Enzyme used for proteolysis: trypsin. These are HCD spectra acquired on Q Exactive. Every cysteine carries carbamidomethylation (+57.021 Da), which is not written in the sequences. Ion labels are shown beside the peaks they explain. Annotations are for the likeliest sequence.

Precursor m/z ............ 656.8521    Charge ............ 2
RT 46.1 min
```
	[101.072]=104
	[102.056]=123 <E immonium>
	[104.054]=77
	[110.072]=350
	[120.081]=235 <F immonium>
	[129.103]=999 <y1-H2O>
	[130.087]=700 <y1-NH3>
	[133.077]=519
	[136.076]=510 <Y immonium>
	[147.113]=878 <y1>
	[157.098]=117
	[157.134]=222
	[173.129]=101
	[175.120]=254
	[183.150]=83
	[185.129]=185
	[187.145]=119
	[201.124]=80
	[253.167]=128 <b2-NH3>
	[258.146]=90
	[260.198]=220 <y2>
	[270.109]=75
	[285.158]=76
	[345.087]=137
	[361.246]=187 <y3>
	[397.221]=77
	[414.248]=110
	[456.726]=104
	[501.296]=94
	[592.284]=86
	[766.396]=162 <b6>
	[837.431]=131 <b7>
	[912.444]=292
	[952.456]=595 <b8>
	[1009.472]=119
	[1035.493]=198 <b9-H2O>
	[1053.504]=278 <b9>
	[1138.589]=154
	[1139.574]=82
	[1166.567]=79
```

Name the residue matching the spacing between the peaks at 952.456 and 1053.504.
The peaks are 101.048 apart, matching threonine (T) with residue mass 101.048.

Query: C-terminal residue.
K, that is, lysine.

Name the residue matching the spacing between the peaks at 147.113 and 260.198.
A gap of 113.085 fits leucine or isoleucine (L/I), residue mass 113.084.

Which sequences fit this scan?
LREFGYADTIK (0.99)

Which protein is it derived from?
DNA-directed RNA polymerase subunit beta' (rpoC, Q1Q127, Kuenenia stuttgartiensis), residues 381 to 391.